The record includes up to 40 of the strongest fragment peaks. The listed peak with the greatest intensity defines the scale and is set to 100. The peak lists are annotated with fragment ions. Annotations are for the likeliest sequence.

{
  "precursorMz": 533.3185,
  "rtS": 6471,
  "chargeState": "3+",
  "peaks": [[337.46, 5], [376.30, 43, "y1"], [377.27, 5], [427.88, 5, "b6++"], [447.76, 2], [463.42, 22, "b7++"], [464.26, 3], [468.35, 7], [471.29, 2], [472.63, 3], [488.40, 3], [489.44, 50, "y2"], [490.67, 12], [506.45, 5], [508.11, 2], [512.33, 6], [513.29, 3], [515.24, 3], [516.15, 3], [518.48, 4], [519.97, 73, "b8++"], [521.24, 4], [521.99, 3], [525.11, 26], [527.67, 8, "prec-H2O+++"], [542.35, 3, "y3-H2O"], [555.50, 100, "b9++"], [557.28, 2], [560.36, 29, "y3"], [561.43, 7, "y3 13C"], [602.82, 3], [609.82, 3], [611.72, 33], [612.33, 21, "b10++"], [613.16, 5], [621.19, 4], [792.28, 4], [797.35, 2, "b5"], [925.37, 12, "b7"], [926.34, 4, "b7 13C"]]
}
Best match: (tmt)-M(ox)SSFVGAIAIK(tmt)
P(correct): 99%
Elemental formula: C67[13C]8H126N14[15N]2O19S
Monoisotopic mass: 1596.9315 Da
Precursor error: +1.4 ppm
Intensity explained: 71%
Bonds covered: 6 of 10
Protein: CCT-beta (PAPYR_4665, A0ABQ8UPV6)
Location: 21-31
Observed mass: 1596.934 Da
Residues whose order the peaks leave open: M1-V5

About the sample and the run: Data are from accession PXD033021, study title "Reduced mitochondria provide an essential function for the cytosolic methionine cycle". Biological source: Paratrimastix pyriformis. Sample details: material: cells; tmt channels: differential centrifugation subcellular fractions (LOPIT). Proteins were proteolysed with trypsin. Fragmentation: CID; instrument: Orbitrap Fusion. Fragment masses are of low resolution, good to about 0.5 m/z.